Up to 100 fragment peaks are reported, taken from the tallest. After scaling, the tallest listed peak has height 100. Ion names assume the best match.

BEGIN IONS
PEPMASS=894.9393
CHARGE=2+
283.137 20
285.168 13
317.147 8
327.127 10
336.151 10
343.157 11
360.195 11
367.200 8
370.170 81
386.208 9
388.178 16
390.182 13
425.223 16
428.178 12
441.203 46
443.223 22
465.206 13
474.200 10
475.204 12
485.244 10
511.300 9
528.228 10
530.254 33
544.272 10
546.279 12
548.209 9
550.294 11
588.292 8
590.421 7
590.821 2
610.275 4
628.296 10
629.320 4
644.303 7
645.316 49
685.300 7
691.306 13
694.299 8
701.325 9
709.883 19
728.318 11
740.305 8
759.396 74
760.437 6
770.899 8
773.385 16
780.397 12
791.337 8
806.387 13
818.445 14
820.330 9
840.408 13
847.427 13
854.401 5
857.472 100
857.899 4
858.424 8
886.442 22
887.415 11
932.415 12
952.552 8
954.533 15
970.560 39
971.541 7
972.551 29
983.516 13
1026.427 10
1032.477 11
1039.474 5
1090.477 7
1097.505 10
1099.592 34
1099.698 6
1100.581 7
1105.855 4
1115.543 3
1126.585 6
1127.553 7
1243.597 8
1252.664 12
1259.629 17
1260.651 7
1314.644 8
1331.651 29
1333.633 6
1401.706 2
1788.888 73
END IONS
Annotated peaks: y3 +MHR (443.22) | y4 +T (544.27) | y5 +T (645.32) | y7 +VL (857.47) | y8 +L (970.56) | y9 +E (1099.59) | y9++ (550.29) | y10 +C(+57.02) (1259.63) | y12 +AA (1401.71) | y14++ +SA (780.40) | b4 (317.15) | b5 +A (388.18) | b7 +AA (530.25) | b10 +C(+57.02)EL (932.42) | y5-NH3 (628.30) | y8-H2O (952.55) | b5-H2O (370.17) | b6-H2O (441.20) | precursor-NH3++ (886.44) | precursor (1788.89)
Interpretation: AASSAAAC(+57.02)ELVLTTMHR
Est. probability: 99%
Next best: none
Calculated monoisotopic mass: 1787.8658 Da; Intensity explained: 45%; Cleavages seen: 10 of 16; Species: Homo sapiens; Residues whose order the peaks leave open: A1-S3, V11-L12, M15-R17

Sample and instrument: Taxon: Homo sapiens. The peptides come from proteins digested with trypsin. The instrument used was timsTOF Pro. Note that fragments of known charge are reported as if singly charged.